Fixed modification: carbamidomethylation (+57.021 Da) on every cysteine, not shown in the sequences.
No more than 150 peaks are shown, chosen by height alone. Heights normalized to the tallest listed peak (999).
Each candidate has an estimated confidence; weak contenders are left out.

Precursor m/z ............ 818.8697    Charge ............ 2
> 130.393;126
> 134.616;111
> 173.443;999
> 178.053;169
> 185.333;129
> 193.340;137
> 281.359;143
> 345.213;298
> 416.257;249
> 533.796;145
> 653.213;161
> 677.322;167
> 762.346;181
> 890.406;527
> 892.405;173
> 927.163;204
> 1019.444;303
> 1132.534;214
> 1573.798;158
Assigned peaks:
y3 +PTK	345.213
y4 +A	416.257
y7 +CGE	762.346
y9 +GA	890.406
y10 +E	1019.444
y11 +L	1132.534
Rank 1: SGSLCLEGACGEAPTK 90%
Chemical formula: C65H109N19O26S2
Theoretical neutral mass: 1635.7233 Da
Explained intensity: 39%
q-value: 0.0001
Protein match: Coiled-coil domain containing 185 (Ccdc185, Q3V118)
Location: 96-111
Protein's organism: Mus musculus

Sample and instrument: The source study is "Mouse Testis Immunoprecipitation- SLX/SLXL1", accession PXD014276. The biological source of the sample is Mus musculus. The sample: material: testis lysate; treatment: SLX/SLXL1 antibody immunoprecipitation. Proteins were cut into peptides with trypsin. Fragmented by HCD.